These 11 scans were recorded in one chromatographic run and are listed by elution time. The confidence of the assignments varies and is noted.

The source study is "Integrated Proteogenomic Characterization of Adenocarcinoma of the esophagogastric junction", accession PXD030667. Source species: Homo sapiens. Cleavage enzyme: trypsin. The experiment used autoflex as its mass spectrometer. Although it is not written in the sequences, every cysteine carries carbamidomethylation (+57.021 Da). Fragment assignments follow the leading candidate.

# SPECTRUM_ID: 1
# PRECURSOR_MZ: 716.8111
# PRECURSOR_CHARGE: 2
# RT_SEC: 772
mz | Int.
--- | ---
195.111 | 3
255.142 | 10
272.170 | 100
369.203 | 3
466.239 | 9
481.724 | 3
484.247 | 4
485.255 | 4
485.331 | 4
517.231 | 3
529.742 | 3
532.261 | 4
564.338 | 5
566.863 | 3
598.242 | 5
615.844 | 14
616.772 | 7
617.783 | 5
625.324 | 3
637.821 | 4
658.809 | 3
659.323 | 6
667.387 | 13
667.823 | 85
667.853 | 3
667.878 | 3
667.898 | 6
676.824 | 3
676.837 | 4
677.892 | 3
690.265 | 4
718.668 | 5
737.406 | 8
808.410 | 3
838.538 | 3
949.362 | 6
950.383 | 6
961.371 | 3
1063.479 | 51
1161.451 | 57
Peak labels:
mz,ion
272.170,y2 +PR
484.247,y4 +PD
737.406,y6 +PR
369.203,y6++
616.772,y11++
949.362,b9
1161.451,b11 +PD
255.142,y2-NH3
466.239,y4-H2O
532.261,y10-H3PO4++
598.242,b7-H3PO4
1063.479,b11-H3PO4
667.823,parent-H3PO4++
ID: AEAEAGS(ph)PRPDPR
Estimated probability: 0.90
Calculated mass: 1431.6144 Da | Backbone bonds with an ion: 4 of 12 | Organism: Homo sapiens

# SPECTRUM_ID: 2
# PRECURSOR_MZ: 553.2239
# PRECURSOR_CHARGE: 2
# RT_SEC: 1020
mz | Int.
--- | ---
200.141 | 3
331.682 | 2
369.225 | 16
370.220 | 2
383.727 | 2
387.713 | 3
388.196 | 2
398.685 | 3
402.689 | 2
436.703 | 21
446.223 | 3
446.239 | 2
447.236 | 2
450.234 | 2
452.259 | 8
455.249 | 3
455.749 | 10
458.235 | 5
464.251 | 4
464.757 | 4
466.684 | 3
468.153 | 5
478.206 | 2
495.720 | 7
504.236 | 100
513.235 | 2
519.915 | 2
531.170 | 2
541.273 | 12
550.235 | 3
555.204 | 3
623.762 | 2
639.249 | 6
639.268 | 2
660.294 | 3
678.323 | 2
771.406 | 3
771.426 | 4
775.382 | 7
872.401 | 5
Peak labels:
mz,ion
369.225,y3 +PPR
550.235,y4 +T(ph)
678.323,y5 +K
775.382,y6 +P
388.196,y6++
452.259,y4-H3PO4
458.235,b4-H3PO4
639.249,b5-H3PO4
504.236,parent-H3PO4++
ID: YS(ph)PKT(ph)PPR
Estimated probability: 0.95
Calculated mass: 1104.4406 Da | Backbone bonds with an ion: 4 of 7

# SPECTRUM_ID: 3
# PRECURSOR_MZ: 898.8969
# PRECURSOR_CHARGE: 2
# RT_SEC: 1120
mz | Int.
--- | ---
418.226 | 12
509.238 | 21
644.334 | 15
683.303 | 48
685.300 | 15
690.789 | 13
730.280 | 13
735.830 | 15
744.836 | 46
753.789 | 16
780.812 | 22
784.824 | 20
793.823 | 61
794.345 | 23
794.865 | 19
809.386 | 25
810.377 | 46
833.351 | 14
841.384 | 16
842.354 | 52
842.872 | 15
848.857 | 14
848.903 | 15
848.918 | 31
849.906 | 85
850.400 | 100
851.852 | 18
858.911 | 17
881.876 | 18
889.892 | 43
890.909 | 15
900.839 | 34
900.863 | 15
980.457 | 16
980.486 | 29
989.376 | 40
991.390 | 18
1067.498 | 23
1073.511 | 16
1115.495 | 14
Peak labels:
mz,ion
509.238,y4
683.303,y6 +SS
980.486,y9 +PTV
1067.498,y10 +S
793.823,y14++
842.354,y15++ +P
730.280,b6
744.836,y14-H3PO4++
784.824,y14-H2O++
833.351,y15-H2O++
849.906,parent-H3PO4++
889.892,parent-H2O++
850.400,parent-H3PO4++ iso1
ID: LPHS(ph)QSSPTVSSTCTK
Estimated probability: 0.45
Also possible: LPHSQS(ph)SPTVSSTCTK (0.45)
Too few site-determining ions to place the modification firmly.
Organism: Homo sapiens

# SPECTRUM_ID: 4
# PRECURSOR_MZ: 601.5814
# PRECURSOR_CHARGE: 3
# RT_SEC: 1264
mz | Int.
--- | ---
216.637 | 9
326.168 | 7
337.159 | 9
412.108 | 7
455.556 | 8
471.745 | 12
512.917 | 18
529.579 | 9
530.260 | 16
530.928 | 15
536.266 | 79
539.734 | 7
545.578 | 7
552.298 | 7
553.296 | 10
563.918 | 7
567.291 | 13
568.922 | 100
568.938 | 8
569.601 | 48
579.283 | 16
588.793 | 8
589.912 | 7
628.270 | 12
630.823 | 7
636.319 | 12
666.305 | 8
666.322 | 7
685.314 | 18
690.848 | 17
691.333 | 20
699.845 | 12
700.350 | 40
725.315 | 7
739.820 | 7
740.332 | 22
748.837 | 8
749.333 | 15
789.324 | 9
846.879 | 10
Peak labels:
mz,ion
216.637,y3++ +TRR
337.159,b3 +AHQ
666.322,b6 +ITD
628.270,y10-H3PO4++
748.837,y12-H3PO4++
789.324,y12-NH3++
568.922,parent-H3PO4+++
749.333,y12-H3PO4++ iso1
ID: AHQITDES(ph)LES(ph)TRR
Estimated probability: 0.55
Also possible: AHQITDESLES(ph)T(ph)RR (0.15); AHQITDES(ph)LEST(ph)RR (0.15); something else (0.15)
Too few site-determining ions to place the modification firmly.
Organism: Homo sapiens

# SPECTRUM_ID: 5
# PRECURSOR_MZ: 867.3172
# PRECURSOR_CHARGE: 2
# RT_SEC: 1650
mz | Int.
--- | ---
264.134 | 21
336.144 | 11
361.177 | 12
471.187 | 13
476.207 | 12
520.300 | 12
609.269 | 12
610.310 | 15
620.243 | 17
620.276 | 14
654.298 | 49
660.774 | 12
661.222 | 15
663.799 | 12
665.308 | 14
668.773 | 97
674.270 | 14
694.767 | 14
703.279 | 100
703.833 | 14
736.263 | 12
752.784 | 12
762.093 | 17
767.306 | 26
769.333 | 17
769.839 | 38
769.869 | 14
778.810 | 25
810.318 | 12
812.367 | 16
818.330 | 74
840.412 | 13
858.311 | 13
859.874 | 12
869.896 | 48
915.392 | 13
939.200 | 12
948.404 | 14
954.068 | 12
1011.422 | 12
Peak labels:
mz,ion
361.177,y3 +DAR
620.243,y11++
668.773,y12++ +P
703.279,y13-H3PO4++
661.222,b6-H3PO4
818.330,parent-H3PO4++
858.311,parent-H2O++
ID: TES(ph)PPS(ph)PSSDVEDAR
Estimated probability: 0.55
Also possible: TES(ph)PPSPSS(ph)DVEDAR (0.15); TES(ph)PPSPS(ph)SDVEDAR (0.10); something else (0.20)
Too few site-determining ions to place the modification firmly.

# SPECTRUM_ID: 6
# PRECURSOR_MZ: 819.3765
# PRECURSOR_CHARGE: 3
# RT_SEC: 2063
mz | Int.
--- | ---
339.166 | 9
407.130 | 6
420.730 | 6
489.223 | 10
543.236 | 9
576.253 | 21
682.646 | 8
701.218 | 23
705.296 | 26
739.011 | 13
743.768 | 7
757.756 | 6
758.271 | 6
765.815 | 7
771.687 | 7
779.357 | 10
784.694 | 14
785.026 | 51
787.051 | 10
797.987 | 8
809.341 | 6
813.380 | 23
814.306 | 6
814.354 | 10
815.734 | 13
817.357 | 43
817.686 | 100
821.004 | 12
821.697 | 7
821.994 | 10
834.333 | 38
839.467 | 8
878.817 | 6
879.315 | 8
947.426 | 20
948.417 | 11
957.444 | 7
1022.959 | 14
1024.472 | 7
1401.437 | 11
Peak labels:
mz,ion
839.467,y8
779.357,y14++
957.444,y18++
543.236,b6
809.341,b16++
339.166,b4-H2O
813.380,parent-H2O+++
ID: GPTTGEGALDLSDVHS(ph)PPKSPEGK
Estimated probability: 0.45
Also possible: GPTTGEGALDLSDVHSPPKS(ph)PEGK (0.10); something else (0.45)
Too few site-determining ions to place the modification firmly.

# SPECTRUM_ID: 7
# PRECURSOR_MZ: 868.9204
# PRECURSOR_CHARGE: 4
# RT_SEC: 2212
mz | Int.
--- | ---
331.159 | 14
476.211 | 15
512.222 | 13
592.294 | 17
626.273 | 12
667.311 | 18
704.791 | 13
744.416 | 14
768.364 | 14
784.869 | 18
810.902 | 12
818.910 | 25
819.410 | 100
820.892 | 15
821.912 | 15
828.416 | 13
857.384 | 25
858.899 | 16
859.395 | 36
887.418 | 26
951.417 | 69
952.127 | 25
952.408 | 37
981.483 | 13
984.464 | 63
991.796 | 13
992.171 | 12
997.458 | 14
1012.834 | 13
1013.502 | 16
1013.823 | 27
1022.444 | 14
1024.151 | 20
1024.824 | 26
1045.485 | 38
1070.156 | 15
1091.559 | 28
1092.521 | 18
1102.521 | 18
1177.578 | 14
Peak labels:
mz,ion
592.294,y5
951.417,y8 +PDM(ox)
476.211,y8++
1022.444,y9 +A
1045.485,y30+++
ID: AVPAPSPGPTHNS(ph)PELGRPPAAGVLAPDM(ox)SDKDK
Estimated probability: 0.30
Also possible: AVPAPS(ph)PGPTHNSPELGRPPAAGVLAPDM(ox)SDKDK (0.25); something else (0.45)
Too few site-determining ions to place the modification firmly.

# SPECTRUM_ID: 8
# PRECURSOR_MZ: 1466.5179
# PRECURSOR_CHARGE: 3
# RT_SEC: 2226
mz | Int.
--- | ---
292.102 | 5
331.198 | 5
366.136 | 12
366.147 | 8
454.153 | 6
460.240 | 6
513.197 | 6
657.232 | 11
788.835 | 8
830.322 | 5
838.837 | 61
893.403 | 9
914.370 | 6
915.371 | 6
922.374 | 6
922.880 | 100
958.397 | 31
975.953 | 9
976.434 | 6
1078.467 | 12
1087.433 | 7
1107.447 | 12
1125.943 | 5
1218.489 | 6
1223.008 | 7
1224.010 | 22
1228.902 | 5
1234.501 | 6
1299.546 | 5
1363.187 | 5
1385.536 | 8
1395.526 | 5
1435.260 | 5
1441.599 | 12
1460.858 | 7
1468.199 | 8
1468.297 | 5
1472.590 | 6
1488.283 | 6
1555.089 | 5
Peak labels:
mz,ion
331.198,y3 +SPK
460.240,y4 +E
838.837,y14++
922.880,y16++ +PA
958.397,y17++ +A
1087.433,y19++ +EE
830.322,y14-NH3++
914.370,y16-NH3++
1385.536,y24-NH3++
1460.858,parent-NH3+++
ID: WVEDS(ph)DES(ph)GDTDDPEEEEEEAPAPNEEETCENNESPK
Estimated probability: 0.30
Also possible: WVEDSDES(ph)GDT(ph)DDPEEEEEEAPAPNEEETCENNESPK (0.15); WVEDS(ph)DESGDT(ph)DDPEEEEEEAPAPNEEETCENNESPK (0.10); something else (0.45)
Too few site-determining ions to place the modification firmly.

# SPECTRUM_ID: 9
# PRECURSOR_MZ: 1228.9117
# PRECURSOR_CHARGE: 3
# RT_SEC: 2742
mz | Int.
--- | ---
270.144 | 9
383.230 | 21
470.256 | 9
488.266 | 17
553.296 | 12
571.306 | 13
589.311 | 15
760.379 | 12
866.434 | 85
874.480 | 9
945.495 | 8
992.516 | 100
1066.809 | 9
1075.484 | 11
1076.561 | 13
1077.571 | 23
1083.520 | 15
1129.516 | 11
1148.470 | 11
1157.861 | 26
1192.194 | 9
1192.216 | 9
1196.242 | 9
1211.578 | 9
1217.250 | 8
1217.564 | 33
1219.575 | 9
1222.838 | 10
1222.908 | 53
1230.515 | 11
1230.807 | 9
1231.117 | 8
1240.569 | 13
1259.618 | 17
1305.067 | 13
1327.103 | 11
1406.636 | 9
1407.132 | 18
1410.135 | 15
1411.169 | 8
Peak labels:
mz,ion
866.434,y7
1076.561,y9 +PI
992.516,y17++
1211.578,y20++ +EQT(ph)
1406.636,y23++ +CTE
488.266,b5
589.311,b6 +T
760.379,b8 +GN
1305.067,b23++
1410.135,b25++ +PI
383.230,b4-H2O
470.256,b5-H2O
571.306,b6-H2O
1196.242,parent-H3PO4+++
1222.908,parent-H2O+++
1407.132,y23++ iso1
ID: ITSVSTGNLCTEEQT(ph)PPPRPEAYPIPTQTYTR
Estimated probability: 0.75
Also possible: ITSVSTGNLCT(ph)EEQTPPPRPEAYPIPTQTYTR (0.05); ITSVSTGNLCTEEQTPPPRPEAY(ph)PIPTQTYTR (0.05)
Too few site-determining ions to place the modification firmly.
Organism: Homo sapiens

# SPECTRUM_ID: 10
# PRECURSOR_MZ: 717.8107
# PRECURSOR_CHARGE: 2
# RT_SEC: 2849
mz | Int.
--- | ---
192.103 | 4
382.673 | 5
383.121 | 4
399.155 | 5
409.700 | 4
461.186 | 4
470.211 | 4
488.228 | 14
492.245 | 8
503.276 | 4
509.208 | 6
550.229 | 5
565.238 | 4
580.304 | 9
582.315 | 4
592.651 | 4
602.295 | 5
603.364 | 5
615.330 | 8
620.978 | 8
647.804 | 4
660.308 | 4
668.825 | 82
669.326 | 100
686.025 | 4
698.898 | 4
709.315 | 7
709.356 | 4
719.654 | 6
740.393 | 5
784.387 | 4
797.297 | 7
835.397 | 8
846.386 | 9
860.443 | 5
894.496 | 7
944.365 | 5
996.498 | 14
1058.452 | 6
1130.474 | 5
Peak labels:
mz,ion
996.498,y8
797.297,b6
399.155,b6++
944.365,b7 +F
488.228,b4-H3PO4
846.386,b7-H3PO4
668.825,parent-H3PO4++
709.315,parent-NH3++
669.326,parent-H3PO4++ iso1
ID: RDS(ph)FPNFLACK
Estimated probability: 0.90
Calculated mass: 1433.6163 Da | Backbone bonds with an ion: 3 of 10 | Organism: Homo sapiens

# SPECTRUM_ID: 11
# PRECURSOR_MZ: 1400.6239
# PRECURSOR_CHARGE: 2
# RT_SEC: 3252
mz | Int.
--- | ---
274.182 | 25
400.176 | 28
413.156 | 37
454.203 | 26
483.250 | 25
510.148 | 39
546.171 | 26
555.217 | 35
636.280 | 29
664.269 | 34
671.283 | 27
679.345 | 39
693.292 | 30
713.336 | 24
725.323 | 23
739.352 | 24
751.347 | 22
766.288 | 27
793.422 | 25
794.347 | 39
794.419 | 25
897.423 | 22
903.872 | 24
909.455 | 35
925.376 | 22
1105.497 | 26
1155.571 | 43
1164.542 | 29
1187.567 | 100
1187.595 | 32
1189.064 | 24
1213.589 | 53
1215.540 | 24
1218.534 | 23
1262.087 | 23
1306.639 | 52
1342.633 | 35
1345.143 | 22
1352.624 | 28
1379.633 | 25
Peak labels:
mz,ion
274.182,y2 +VR
793.422,y6
1306.639,y11
671.283,b6-H3PO4
794.419,y6 iso1
ID: YPS(ph)PPM(ox)GSVSAPNLPTAEDNLEYVR
Estimated probability: 0.30
Also possible: YPSPPM(ox)GSVS(ph)APNLPTAEDNLEYVR (0.20); YPSPPM(ox)GS(ph)VSAPNLPTAEDNLEYVR (0.05); something else (0.45)
Too few site-determining ions to place the modification firmly.